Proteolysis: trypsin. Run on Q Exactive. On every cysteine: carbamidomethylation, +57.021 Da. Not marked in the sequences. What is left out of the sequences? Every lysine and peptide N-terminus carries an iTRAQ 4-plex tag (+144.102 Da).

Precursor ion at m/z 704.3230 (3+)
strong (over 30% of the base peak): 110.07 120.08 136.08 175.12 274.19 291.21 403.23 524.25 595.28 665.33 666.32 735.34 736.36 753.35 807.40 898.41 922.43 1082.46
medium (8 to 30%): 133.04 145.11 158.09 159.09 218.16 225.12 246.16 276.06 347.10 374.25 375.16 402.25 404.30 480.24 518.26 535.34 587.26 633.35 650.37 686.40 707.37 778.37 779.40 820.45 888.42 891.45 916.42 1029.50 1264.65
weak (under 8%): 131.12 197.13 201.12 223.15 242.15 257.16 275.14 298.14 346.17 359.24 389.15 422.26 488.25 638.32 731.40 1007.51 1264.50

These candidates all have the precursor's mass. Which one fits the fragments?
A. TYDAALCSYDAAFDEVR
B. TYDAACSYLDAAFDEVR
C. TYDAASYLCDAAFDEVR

Answer: C
The matched b and y ions number 13 for A, 12 for B and 16 for C.

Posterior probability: 99%
Ions assigned: 120.08 -> imm(F) | 133.04 -> imm(C(cam)) | 136.08 -> imm(Y) | 145.11 -> tag ion | 158.09 -> y1-NH3 | 175.12 -> y1 | 218.16 -> a1 | 246.16 -> b1 | 257.16 -> y2-NH3 | 274.19 -> y2 | 276.06 -> int CD | 347.10 -> int CDA | 389.15 -> int LCD | 403.23 -> y3 | 518.26 -> y4 | 524.25 -> b3 | 595.28 -> b4 | 638.32 -> a5 | 665.33 -> y5 | 666.32 -> b5 | 735.34 -> b6-H2O | 736.36 -> y6 | 753.35 -> b6 | 807.40 -> y7 | 888.42 -> a7 | 898.41 -> b7-H2O | 916.42 -> b7 | 922.43 -> y8 | 1029.50 -> b8 | 1082.46 -> y9